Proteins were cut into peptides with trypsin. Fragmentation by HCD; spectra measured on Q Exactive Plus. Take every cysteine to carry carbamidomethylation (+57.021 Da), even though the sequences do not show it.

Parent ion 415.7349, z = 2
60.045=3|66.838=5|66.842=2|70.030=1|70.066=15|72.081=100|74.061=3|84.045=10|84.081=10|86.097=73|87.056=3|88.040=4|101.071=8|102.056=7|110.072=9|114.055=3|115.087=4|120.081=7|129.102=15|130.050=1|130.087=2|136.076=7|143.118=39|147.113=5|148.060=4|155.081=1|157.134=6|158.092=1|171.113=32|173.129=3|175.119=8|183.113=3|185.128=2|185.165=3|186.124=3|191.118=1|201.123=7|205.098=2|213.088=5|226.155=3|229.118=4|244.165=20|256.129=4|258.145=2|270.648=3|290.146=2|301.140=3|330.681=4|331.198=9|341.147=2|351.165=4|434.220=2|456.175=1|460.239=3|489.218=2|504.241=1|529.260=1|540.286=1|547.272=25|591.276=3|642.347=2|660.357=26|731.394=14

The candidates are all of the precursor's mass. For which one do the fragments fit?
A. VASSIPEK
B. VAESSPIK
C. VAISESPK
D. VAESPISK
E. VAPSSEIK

Choice C, VAISESPK.

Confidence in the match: 0.99
What each peak is: 60.045 [immonium S], 70.066 [immonium P], 72.081 [immonium V], 84.045 [immonium E-H2O], 84.081 [immonium K-NH3], 86.097 [immonium L/I], 102.056 [immonium E], 129.102 [y1-H2O], 130.087 [y1-NH3], 143.118 [a2], 147.113 [y1], 157.134 [internal AI-CO], 171.113 [b2], 173.129 [internal IS-CO], 183.113 [internal IS-H2O], 185.128 [internal AI], 201.123 [internal IS], 226.155 [y2-H2O], 244.165 [y2], 330.681 [y6++], 331.198 [y3], 460.239 [y4], 529.260 [y5-H2O], 547.272 [y5], 642.347 [y6-H2O], 660.357 [y6], 731.394 [y7]